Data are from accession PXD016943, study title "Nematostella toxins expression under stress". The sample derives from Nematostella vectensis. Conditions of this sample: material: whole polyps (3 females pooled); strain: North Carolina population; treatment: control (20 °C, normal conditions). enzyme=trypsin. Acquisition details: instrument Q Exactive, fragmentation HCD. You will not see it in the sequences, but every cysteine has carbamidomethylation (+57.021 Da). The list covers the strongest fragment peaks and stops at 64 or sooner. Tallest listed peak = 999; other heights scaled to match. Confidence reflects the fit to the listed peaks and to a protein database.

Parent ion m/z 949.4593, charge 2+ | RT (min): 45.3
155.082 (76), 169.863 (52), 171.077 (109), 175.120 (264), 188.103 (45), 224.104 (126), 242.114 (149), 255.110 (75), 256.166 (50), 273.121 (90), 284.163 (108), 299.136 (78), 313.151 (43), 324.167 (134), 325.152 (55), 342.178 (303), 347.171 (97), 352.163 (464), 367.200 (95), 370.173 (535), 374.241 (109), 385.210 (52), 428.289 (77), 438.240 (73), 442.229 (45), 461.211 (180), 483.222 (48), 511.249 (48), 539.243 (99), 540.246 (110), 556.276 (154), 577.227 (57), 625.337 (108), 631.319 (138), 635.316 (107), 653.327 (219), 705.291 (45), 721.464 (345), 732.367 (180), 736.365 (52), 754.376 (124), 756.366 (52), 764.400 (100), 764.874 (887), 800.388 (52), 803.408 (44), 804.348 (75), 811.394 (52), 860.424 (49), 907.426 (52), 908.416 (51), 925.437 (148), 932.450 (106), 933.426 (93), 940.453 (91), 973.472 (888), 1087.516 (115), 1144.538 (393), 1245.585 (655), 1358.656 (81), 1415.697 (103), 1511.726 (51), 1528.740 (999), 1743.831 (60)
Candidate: GPSGAP(+15.99)GITGNP(+15.99)GATGINGDR (confidence 90%)
Chemical formula: C76H124N26O31
Error: +6.0 ppm
Share of listed intensity explained: 83%
Cleavages seen: 17 of 20
Source protein: Uncharacterized protein (NEMVEDRAFT_v1g204742, A7S046)
Residues: 369-389
Species: Nematostella vectensis
Stretches of unproven order: G1-P2, G16-I17, G19-D20
Fragment assignments: 155.082 [b2+] | 171.077 [internal P(+15.99)G] | 175.120 [y1+] | 224.104 [b3-H2O+] | 242.114 [b3+] | 273.121 [y2-NH3+] | 284.163 [internal P(+15.99)GI] | 299.136 [b4+] | 313.151 [internal PSGA] | 342.178 [a5+] | 347.171 [y3+] | 352.163 [b5-H2O+] | 370.173 [b5+] | 385.210 [internal P(+15.99)GIT] | 442.229 [internal P(+15.99)GITG] | 461.211 [y4+] | 483.222 [b6+] | 540.246 [b7+] | 556.276 [internal P(+15.99)GITGN] | 625.337 [a8+] | 631.319 [y6+] | 635.316 [b8-H2O+] | 653.327 [b8+] | 732.367 [y7+] | 736.365 [b9-H2O+] | 754.376 [b9+] | 756.366 [y16-NH3++] | 764.874 [y16++] | 800.388 [y17++] | 803.408 [y8+] | 811.394 [b10+] | 860.424 [y9+] | 907.426 [b11-H2O+] | 908.416 [b11-NH3+] | 925.437 [b11+] | 940.453 [prec-H2O++] | 973.472 [y10+] | 1087.516 [y11+] | 1144.538 [y12+] | 1245.585 [y13+] | 1415.697 [y15+] | 1511.726 [y16-NH3+] | 1528.740 [y16+] | 1743.831 [y19+]